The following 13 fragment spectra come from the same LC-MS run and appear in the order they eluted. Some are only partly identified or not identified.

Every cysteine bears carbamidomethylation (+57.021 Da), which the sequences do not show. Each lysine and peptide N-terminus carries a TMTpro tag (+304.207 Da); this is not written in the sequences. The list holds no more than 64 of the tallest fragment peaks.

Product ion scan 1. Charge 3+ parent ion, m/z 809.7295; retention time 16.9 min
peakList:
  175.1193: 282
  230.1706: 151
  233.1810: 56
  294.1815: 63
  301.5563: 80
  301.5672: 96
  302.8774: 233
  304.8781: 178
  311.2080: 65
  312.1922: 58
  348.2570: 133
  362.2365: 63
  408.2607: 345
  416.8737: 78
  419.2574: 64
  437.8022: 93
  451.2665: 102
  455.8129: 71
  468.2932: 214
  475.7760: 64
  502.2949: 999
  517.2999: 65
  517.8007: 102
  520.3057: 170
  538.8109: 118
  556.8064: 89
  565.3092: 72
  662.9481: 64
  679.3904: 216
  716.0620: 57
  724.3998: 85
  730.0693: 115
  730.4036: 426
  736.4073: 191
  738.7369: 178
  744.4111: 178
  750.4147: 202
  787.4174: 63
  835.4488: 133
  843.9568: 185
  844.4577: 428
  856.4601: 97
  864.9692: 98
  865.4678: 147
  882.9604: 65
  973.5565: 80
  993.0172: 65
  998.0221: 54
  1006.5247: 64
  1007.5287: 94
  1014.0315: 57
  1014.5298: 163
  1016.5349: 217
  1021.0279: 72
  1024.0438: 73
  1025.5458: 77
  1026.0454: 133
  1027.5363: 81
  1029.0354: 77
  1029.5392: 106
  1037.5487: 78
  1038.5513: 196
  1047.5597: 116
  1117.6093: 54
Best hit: GGT(ph)PAGSTRGS(ph)PTRPNPPVR as its M+1 isotope [50%] or GGT(ph)PAGS(ph)TRGSPTRPNPPVR as its M+1 isotope [10%] or GGTPAGS(ph)TRGS(ph)PTRPNPPVR as its M+1 isotope [10%] or GGT(ph)PAGST(ph)RGSPTRPNPPVR as its M+1 isotope [5%]
Fragment annotation (best match):
mz,ion
175.12,y1
468.29,y4
679.39,y6
517.30,y9++
362.24,b1
419.26,b2
451.27,y4-NH3
565.31,y5-NH3
864.97,y17-H3PO4++
502.29,b3-H3PO4
294.18,int(PPV)
517.80,y9++ iso1
865.47,y17-H3PO4++ iso1

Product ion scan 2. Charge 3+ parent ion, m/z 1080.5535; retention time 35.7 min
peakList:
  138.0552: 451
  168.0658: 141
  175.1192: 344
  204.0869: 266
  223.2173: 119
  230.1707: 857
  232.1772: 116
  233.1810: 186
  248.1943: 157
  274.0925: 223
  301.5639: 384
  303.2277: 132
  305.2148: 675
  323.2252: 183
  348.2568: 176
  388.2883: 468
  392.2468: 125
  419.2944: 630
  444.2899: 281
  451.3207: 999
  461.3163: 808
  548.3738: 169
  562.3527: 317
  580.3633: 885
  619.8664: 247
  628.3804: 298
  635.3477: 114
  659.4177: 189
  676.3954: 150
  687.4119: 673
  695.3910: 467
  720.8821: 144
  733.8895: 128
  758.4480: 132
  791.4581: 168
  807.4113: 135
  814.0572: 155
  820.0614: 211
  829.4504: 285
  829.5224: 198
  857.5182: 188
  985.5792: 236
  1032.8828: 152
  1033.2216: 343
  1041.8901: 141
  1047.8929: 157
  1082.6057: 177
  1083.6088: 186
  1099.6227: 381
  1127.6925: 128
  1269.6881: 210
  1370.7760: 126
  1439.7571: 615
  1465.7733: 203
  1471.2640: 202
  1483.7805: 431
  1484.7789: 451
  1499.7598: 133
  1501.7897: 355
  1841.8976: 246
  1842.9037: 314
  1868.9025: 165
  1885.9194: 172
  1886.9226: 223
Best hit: RPEAVQNTS(ph)VDASEDQKDEK as its M+1 isotope [80%] or RPEAVQNT(ph)SVDASEDQKDEK as its M+1 isotope [10%] or RPEAVQNTSVDAS(ph)EDQKDEK as its M+1 isotope [5%]
Fragment annotation (best match):
mz,ion
451.32,y1
580.36,y2
695.39,y3
1127.69,y4
628.38,y5++
1370.78,y6
829.45,y9++
461.32,b1
687.41,b3
758.45,b4
857.52,b5
985.58,b6
1099.62,b7
562.35,y2-H2O
619.87,y5-NH3++
1269.69,b9-H3PO4
635.35,b9-H3PO4++
1483.78,b11-H3PO4
1885.92,b15-H3PO4
659.42,a3
829.52,a5
676.40,int(DQK)
305.21,tag ion
1484.78,b11-H3PO4 iso1
1886.92,b15-H3PO4 iso1

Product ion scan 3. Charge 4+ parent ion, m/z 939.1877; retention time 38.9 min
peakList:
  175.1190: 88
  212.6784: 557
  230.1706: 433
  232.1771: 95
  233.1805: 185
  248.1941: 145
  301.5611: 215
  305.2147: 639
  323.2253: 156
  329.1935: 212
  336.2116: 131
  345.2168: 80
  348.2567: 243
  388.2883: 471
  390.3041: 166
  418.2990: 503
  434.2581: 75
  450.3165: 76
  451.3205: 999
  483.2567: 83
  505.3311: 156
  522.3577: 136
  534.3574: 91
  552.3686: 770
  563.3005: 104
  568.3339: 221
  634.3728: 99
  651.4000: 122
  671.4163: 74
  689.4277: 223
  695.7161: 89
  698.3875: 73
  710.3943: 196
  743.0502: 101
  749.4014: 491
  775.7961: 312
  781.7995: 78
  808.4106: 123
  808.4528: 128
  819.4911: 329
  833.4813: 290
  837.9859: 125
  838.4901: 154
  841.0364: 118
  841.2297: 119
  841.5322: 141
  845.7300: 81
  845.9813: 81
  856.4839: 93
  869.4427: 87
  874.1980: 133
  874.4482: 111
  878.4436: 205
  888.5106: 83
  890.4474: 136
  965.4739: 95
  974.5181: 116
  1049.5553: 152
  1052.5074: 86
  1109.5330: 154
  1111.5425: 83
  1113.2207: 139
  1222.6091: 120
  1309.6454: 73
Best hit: ISEDESSGLSHKS(ph)GSGEM(ox)T(ph)SEGSHTK as its M+1 isotope [45%] or ISEDESSGLSHKS(ph)GS(ph)GEM(ox)TSEGSHTK as its M+1 isotope [40%] or ISEDESSGLSHKSGS(ph)GEM(ox)T(ph)SEGSHTK as its M+1 isotope [5%]
Fragment annotation (best match):
mz,ion
451.32,y1
552.37,y2
689.43,y3
345.22,y3++
833.48,y5
1049.56,y7
418.30,b1
505.33,b2
634.37,b3
749.40,b4
878.44,b5
965.47,b6
1052.51,b7
1109.53,b8
1222.61,b9
1309.65,b10
534.36,y2-H2O
671.42,y3-H2O
336.21,y3-H2O++
974.52,b13-H3PO4++
390.30,a1
305.21,tag ion

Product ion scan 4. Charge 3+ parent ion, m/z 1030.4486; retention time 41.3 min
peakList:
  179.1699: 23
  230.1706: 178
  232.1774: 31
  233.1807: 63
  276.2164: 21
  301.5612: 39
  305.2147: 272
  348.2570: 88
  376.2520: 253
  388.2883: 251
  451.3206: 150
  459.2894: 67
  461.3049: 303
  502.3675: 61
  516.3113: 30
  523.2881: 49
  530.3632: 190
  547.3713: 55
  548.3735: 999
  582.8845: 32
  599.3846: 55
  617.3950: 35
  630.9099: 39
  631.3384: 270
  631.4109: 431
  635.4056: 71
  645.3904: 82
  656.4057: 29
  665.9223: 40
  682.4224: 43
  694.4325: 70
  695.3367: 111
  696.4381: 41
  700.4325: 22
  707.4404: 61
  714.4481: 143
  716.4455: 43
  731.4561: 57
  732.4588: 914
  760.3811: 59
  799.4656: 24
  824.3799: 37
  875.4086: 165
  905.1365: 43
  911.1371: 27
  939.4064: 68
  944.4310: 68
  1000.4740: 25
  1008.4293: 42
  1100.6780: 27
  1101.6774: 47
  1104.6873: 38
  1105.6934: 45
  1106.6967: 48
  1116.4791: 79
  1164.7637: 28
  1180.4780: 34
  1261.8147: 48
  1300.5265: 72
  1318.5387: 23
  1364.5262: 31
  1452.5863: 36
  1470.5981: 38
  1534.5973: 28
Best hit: AM(ox)GDEDS(ph)GDS(ph)DTS(ph)PKPSPK [95%]
Fragment annotation:
mz,ion
451.32,y1
548.37,y2
635.41,y3
732.46,y4
1164.76,y5
582.88,y5++
1261.81,y6
631.41,y6++
376.25,b1
523.29,b2
695.34,b4
824.38,b5
939.41,b6
530.36,y2-H2O
617.40,y3-H2O
714.45,y4-H2O
665.92,y7-H3PO4++
716.45,y8-H3PO4++
459.29,b2-CH4SO
516.31,b3-CH4SO
631.34,b4-CH4SO
760.38,b5-CH4SO
875.41,b6-CH4SO
1008.43,b7-H3PO4
1180.48,b9-H3PO4
348.26,a1
305.21,tag ion

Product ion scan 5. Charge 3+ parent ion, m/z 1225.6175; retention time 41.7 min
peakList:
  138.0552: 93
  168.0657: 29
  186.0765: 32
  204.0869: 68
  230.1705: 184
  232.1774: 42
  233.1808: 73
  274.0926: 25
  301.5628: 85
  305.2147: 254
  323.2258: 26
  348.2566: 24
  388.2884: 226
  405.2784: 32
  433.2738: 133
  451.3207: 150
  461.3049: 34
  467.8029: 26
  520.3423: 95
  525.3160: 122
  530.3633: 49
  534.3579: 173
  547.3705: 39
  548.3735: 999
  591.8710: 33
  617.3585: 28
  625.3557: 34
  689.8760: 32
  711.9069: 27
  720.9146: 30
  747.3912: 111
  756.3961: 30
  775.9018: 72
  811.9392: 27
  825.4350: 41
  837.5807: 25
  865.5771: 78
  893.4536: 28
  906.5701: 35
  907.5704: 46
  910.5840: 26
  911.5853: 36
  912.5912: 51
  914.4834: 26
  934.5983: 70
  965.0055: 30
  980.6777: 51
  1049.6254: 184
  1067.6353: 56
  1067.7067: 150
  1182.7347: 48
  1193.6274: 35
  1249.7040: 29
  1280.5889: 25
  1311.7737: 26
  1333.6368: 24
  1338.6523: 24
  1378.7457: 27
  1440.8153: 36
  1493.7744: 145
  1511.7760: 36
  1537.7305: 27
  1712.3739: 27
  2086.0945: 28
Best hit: MEADGAGEQMRPLLT(ph)RGPDEEAVVDLGK as its M+2 isotope [40%]
Fragment annotation:
mz,ion
451.32,y1
934.60,y6
467.80,y6++
1378.75,y10
689.88,y10++
893.45,b14-H2O++
305.21,tag ion

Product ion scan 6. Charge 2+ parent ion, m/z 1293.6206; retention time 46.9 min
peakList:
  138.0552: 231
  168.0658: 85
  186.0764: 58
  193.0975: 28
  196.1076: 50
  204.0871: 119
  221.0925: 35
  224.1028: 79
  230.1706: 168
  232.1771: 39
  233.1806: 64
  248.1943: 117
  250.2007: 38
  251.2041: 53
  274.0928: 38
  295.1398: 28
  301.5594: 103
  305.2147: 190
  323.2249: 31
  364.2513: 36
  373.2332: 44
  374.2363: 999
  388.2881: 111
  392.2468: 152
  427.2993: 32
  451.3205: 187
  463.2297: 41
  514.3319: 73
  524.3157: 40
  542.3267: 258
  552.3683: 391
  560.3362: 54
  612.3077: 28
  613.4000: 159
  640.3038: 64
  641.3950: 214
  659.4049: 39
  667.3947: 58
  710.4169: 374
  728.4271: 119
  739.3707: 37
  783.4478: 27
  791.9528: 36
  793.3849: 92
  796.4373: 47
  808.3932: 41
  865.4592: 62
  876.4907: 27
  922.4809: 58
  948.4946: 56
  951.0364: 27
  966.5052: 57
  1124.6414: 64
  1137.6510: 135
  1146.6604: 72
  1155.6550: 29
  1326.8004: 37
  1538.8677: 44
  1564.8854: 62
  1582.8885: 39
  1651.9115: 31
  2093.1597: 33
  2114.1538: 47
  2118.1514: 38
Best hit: S(ph)PAVS(ph)PSKTS(ph)EDTK [85%] or S(ph)PAVS(ph)PSKT(ph)SEDTK [5%]
Fragment annotation (best match):
mz,ion
451.32,y1
552.37,y2
667.39,y3
796.44,y4
640.30,b3
739.37,b4
865.46,y5-H3PO4
966.51,y6-H3PO4
1582.89,y9-H3PO4
791.95,y9-H3PO4++
542.33,b3-H3PO4
641.40,b4-H3PO4
808.39,b5-H3PO4
612.31,a3
305.21,tag ion

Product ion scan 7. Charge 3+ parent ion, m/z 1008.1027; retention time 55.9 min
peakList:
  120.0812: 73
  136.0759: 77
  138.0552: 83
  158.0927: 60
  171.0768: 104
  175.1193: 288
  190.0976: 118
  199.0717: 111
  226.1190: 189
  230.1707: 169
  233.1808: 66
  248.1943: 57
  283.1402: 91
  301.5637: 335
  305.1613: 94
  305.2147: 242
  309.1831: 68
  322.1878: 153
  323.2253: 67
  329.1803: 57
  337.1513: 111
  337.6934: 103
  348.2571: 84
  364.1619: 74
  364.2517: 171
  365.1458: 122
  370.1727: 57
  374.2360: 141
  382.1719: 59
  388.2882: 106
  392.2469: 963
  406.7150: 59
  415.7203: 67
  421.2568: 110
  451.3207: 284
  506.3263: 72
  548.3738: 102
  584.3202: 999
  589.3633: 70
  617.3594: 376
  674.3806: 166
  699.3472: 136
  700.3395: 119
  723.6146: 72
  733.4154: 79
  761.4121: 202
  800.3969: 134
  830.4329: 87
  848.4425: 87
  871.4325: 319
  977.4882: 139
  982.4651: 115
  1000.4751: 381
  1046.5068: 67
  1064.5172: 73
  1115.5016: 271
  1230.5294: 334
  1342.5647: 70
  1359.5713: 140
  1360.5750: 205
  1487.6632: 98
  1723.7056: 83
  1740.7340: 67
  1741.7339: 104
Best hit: SPQGSSESTS(ph)SDKEDDEATDYV [20%] or SPQGSSESTSS(ph)DKEDDEATDYV [15%] or SPQGSSESTSSDKEDDEATDY(ph)V [15%] or SPQGSSESTSSDKEDDEAT(ph)DYV [15%]
Fragment annotation (best match):
mz,ion
392.25,b1
617.36,b3
674.38,b4
761.41,b5
848.44,b6
977.49,b7
1064.52,b8
830.43,b6-H2O
1046.51,b8-H2O
364.25,a1
589.36,a3
733.42,a5
283.14,int(PQG)
370.17,int(PQGS)
136.08,imm. Y
305.21,tag ion

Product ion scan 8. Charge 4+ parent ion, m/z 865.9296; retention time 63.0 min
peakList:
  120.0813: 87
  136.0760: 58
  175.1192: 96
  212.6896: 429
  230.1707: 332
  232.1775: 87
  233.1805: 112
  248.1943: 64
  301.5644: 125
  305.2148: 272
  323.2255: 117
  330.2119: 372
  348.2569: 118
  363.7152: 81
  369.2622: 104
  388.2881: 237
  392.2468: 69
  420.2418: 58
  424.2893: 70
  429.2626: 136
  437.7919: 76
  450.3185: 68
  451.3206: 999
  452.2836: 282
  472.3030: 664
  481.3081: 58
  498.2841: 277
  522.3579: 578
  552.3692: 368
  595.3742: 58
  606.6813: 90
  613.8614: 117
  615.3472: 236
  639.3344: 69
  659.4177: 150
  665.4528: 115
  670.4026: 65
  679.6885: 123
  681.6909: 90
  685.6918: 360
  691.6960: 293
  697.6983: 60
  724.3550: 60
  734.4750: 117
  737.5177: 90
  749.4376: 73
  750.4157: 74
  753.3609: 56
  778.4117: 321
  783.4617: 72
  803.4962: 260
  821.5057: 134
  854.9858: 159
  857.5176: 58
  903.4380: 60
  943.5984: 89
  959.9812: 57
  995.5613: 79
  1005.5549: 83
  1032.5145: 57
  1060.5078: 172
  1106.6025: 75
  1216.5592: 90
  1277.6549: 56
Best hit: KHS(ph)PGEITGPGGHFM(ox)TSDSS(ph)LTK as its M+1 isotope [75%] or KHS(ph)PGEITGPGGHFM(ox)TSDS(ph)SLTK as its M+1 isotope [15%]
Fragment annotation (best match):
mz,ion
451.32,y1
552.37,y2
665.45,y3
737.52,b1
369.26,b1++
437.79,b2++
697.70,b14+++
734.48,y4-H3PO4
821.51,y5-H3PO4
943.60,b3-H3PO4
472.30,b3-H3PO4++
613.86,b6-H3PO4++
670.40,b7-H3PO4++
749.44,b9-H3PO4++
854.99,b12-H3PO4++
120.08,imm. F
305.21,tag ion

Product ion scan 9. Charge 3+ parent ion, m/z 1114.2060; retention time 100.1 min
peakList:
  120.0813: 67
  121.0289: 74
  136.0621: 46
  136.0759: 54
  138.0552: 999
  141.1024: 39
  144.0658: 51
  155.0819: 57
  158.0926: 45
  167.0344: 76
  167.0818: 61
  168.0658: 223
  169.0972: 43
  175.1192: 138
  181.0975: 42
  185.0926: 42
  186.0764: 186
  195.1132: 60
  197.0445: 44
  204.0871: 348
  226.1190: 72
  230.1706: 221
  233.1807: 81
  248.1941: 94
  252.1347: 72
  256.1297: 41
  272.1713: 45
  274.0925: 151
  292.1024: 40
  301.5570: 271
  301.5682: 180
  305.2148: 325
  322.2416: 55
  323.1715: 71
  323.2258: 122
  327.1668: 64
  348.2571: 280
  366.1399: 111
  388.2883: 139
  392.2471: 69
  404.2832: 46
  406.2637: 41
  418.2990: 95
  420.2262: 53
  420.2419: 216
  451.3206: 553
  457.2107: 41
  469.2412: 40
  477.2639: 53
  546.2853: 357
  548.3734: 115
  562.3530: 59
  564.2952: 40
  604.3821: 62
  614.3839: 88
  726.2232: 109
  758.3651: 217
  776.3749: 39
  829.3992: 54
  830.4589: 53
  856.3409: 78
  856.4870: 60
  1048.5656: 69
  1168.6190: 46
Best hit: DGS(ph)PDAPAT(ph)PEKEEVAFSEYK as its M+1 isotope [60%]
Fragment annotation:
mz,ion
451.32,y1
614.38,y2
830.46,y4
1048.57,y6
420.24,b1
477.26,b2
856.34,b5
546.29,b3-H3PO4
758.37,b5-H3PO4
829.40,b6-H3PO4
392.25,a1
120.08,imm. F
136.08,imm. Y
305.21,tag ion

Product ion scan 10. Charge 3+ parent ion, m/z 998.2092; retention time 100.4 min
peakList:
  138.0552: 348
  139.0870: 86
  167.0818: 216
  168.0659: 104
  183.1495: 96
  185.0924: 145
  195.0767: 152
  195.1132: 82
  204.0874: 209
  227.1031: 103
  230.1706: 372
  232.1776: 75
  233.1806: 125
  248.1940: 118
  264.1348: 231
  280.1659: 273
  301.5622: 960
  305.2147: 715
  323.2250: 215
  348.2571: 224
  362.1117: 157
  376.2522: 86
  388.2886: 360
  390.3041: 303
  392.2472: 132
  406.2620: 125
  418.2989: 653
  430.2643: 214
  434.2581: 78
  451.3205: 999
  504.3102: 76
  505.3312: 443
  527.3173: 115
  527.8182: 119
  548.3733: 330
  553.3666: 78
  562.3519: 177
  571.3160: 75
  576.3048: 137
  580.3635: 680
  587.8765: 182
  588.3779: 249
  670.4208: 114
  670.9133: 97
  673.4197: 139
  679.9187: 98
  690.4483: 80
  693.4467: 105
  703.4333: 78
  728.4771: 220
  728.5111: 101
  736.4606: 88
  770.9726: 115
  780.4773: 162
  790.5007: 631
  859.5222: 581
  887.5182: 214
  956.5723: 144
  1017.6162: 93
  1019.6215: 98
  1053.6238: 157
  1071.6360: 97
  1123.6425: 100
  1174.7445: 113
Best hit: LSPAKS(ph)PSLSPSPPS(ph)PIEK as its M+1 isotope [98%]
Fragment annotation:
mz,ion
451.32,y1
580.36,y2
693.45,y3
790.50,y4
576.30,y7++
418.30,b1
505.33,b2
673.42,b4
553.37,b5++
562.35,y2-H2O
859.52,y5-H3PO4
430.26,y5-H3PO4++
956.57,y6-H3PO4
1053.62,y7-H3PO4
527.32,y7-H3PO4++
1174.74,b6-H3PO4
587.88,b6-H3PO4++
679.92,b8-H3PO4++
736.46,b9-H3PO4++
390.30,a1
167.08,int(SP-H2O)
185.09,int(SP)
195.11,int(PP)
362.11,int(PPS(ph))
305.21,tag ion
527.82,y7-H3PO4++ iso1
588.38,b6-H3PO4++ iso1

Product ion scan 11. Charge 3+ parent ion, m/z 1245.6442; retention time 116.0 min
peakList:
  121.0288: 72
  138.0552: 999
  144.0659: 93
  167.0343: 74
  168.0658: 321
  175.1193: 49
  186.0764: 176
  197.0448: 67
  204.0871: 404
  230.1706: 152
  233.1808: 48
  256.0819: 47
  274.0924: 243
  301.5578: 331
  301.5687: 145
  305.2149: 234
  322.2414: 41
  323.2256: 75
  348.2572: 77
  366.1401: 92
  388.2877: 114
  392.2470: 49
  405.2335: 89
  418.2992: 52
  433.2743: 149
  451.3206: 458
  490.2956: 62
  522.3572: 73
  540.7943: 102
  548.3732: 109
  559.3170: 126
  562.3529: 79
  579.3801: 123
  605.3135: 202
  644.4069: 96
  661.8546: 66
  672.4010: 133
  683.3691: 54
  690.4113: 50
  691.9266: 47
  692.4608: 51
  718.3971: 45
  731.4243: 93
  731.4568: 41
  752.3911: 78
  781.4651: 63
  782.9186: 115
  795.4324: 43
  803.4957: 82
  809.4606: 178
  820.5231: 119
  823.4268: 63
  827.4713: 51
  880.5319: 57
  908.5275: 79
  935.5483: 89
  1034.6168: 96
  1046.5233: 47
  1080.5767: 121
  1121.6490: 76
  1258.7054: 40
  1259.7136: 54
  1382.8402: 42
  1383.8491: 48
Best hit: QGS(ph)LHVGDEILEINGTNVTNHSVDQLQK as its M+1 isotope [99%]
Fragment annotation:
mz,ion
451.32,y1
579.38,y2
692.46,y3
820.52,y4
935.55,y5
1034.62,y6
1121.65,y7
1258.71,y8
433.27,b1
490.30,b2
562.35,y2-NH3
803.50,y4-NH3
559.32,b3-H3PO4
672.40,b4-H3PO4
809.46,b5-H3PO4
405.23,b5-H3PO4++
908.53,b6-H3PO4
1080.58,b8-H3PO4
540.79,b8-H3PO4++
605.31,b9-H3PO4++
661.85,b10-H3PO4++
718.40,b11-H3PO4++
782.92,b12-H3PO4++
305.21,tag ion
1259.71,y8 iso1

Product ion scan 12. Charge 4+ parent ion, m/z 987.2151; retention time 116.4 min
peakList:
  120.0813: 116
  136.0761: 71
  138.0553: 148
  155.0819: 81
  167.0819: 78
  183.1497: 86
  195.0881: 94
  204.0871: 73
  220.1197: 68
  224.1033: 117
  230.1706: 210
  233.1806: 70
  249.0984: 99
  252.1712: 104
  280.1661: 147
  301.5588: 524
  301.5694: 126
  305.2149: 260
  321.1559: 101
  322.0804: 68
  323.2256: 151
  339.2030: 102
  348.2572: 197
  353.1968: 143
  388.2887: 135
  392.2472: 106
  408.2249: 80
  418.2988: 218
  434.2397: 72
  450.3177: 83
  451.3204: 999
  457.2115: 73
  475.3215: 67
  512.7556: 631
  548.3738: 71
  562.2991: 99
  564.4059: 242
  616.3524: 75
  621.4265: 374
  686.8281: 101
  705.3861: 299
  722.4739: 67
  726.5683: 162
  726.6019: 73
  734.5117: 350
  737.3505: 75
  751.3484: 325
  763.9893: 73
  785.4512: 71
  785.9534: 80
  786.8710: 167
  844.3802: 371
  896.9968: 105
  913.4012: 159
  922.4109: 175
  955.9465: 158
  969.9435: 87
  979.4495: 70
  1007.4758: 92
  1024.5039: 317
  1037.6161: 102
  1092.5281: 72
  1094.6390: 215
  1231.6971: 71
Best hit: REDGFDFSNEADSS(ph)IPGS(ph)PIQHGSTDLGIK as its M+1 isotope [75%] or REDGFDFSNEADS(ph)SIPGS(ph)PIQHGSTDLGIK as its M+1 isotope [25%]
Fragment annotation (best match):
mz,ion
451.32,y1
564.41,y2
621.43,y3
734.51,y4
1037.62,y7
1094.64,y8
1231.70,y9
616.35,y9++
785.45,y12++
705.39,b3
353.20,b3++
1024.50,b6
512.76,b6++
686.83,b9++
751.35,b10++
786.87,b11++
844.38,b12++
897.00,y15-H3PO4++
1007.48,b6-NH3
922.41,b14-H3PO4++
155.08,int(PG)
195.09,int(HG)
322.08,int(PGS(ph))
339.20,int(PIQ)
120.08,imm. F
305.21,tag ion
785.95,y12++ iso1

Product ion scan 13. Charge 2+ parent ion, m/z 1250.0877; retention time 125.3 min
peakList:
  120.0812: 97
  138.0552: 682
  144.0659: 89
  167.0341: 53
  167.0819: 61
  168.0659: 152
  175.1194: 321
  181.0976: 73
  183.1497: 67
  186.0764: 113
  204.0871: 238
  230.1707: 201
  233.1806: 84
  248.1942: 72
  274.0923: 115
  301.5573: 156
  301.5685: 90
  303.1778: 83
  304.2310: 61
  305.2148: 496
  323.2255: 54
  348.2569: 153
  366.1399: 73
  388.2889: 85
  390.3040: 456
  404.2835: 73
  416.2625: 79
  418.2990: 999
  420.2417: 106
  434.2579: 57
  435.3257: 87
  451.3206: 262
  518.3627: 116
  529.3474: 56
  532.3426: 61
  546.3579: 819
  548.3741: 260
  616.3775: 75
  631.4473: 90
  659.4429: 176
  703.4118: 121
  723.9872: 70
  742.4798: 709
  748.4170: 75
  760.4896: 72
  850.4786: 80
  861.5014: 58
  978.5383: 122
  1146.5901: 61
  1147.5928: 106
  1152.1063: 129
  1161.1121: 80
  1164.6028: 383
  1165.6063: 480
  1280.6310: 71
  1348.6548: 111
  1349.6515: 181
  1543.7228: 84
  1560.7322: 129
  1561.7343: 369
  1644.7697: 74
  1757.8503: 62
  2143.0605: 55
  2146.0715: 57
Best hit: LQIT(ph)PDS(ph)N(deam)GEQFSSLIQR as its M+1 isotope [90%]
Fragment annotation:
mz,ion
175.12,y1
303.18,y2
416.26,y3
529.35,y4
616.38,y5
703.41,y6
850.48,y7
978.54,y8
1164.60,y10
418.30,b1
546.36,b2
659.44,b3
1146.59,y10-H2O
1348.65,y12-H3PO4
1560.73,y14-H3PO4
742.48,b4-H3PO4
390.30,a1
518.36,a2
631.45,a3
120.08,imm. F
305.21,tag ion
1147.59,y10-H2O iso1
1165.61,y10 iso1
1349.65,y12-H3PO4 iso1
1561.73,y14-H3PO4 iso1

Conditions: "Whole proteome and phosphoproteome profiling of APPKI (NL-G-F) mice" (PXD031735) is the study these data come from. The sample comes from Mus musculus. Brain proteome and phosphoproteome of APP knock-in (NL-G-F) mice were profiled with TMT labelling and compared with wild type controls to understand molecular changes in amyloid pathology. Sample conditions: material: brain. The protease here was trypsin. Mass spectrometer Q Exactive HF, fragmentation HCD.